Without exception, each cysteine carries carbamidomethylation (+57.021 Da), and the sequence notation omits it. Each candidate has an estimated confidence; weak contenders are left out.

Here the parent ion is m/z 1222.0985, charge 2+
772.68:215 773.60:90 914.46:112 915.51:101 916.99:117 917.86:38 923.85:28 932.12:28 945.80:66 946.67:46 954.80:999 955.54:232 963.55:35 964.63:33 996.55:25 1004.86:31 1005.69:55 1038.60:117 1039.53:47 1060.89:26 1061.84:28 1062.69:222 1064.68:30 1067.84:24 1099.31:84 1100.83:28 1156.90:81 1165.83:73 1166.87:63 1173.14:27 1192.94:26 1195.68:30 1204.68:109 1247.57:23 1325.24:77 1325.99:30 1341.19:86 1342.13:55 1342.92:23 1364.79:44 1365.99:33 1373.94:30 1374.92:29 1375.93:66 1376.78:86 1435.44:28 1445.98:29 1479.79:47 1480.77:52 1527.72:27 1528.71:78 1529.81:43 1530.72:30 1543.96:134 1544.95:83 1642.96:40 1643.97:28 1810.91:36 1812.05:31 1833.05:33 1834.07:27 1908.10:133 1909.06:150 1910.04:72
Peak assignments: 963.55 y8; 1064.68 y9 +T; 1364.79 y12 +QAT; 1479.79 y13 +D; 1642.96 y14 +Y; 1810.91 y16 +PA; 1908.10 y17 +P; 954.80 y17++; 1099.31 y20++ +TST; 1480.77 b14; 1643.97 y14 iso1; 1812.05 y16 iso1; 1909.06 y17 iso1
First choice: FVTSTPPAYDQATTNTNQLAFR - strong
Elemental formula: C108H163N29O36; Monoisotopic mass: 2442.1816 Da; Error: +0.4 ppm; Explained intensity: 35%; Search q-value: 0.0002; Protein: Eukaryotic translation initiation factor 3 subunit L (CHLRE_17g697450v5, A0A2K3CNQ0); Location: 362-383; Organism: Chlamydomonas reinhardtii; Observed mass: 2442.182 Da

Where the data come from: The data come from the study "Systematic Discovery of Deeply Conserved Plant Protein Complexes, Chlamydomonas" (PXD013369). The sample comes from Chlamydomonas reinhardtii. Recorded for this sample: run type: fraction series; strain: UTEX 2337 (cell wall-less); material: whole cells; extract: nuclear extract (CelLytic PN kit); method: size exclusion fractionation (BioSep-SEC-s4000), Orbitrap Fusion; fraction: 27. Cleavage enzyme: trypsin. Fragment tolerance: 0.5 m/z.